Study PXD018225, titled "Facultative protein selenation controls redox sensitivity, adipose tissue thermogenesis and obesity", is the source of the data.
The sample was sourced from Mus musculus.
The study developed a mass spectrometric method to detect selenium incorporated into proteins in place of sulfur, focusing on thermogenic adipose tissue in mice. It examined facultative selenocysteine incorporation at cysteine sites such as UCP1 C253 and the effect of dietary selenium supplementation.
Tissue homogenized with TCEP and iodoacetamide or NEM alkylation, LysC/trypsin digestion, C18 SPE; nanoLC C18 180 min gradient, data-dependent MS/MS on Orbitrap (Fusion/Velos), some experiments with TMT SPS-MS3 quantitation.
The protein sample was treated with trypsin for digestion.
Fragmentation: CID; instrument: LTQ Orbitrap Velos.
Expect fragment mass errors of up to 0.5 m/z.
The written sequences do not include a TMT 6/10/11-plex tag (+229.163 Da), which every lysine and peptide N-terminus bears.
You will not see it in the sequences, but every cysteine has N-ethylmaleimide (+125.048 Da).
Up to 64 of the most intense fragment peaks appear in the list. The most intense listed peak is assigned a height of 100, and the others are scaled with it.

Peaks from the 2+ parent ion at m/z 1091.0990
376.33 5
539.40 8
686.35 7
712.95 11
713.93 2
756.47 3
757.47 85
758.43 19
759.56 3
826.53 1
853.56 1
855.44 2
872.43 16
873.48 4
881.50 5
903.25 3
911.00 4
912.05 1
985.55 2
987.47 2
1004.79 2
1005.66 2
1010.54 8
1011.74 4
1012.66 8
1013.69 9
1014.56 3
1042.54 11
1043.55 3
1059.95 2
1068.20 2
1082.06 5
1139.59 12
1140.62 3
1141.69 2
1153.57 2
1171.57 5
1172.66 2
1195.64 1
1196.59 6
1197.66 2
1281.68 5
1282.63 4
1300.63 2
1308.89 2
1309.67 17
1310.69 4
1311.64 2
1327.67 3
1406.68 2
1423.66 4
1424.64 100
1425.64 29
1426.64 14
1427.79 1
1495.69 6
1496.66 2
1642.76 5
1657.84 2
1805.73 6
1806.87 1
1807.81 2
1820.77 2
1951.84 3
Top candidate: MYKEEGLN[+0.9840]AFYK (very strong)
Chemical formula: C93[13C]12H160N17[15N]3O27S | Precursor error: +1.8 ppm | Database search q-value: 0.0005 | Taxon: Mus musculus | Neutral mass: 2180.183 Da | Residues the ladder does not order: Y2-K3
Peaks accounted for:
| m/z | ion |
|---|---|
| 376.33 | y1 |
| 539.40 | y2 |
| 686.35 | y3 |
| 712.95 | b8^2 |
| 757.47 | y4 |
| 758.43 | y4 iso1 |
| 855.44 | y5-NH3 |
| 872.43 | y5 |
| 873.48 | y5 iso1 |
| 881.50 | b3 |
| 911.00 | y11^2 |
| 1010.54 | b4 |
| 1042.54 | y7 |
| 1043.55 | y7 iso1 |
| 1082.06 | precursor-H2O^2 |
| 1139.59 | b5 |
| 1140.62 | b5 iso1 |
| 1153.57 | y8-H2O |
| 1171.57 | y8 |
| 1172.66 | y8 iso1 |
| 1196.59 | b6 |
| 1197.66 | b6 iso1 |
| 1281.68 | a7 |
| 1300.63 | y9 |
| 1309.67 | b7 |
| 1310.69 | b7 iso1 |
| 1406.68 | b8-H2O |
| 1424.64 | b8 |
| 1425.64 | b8 iso1 |
| 1495.69 | b9 |
| 1496.66 | b9 iso1 |
| 1642.76 | b10 |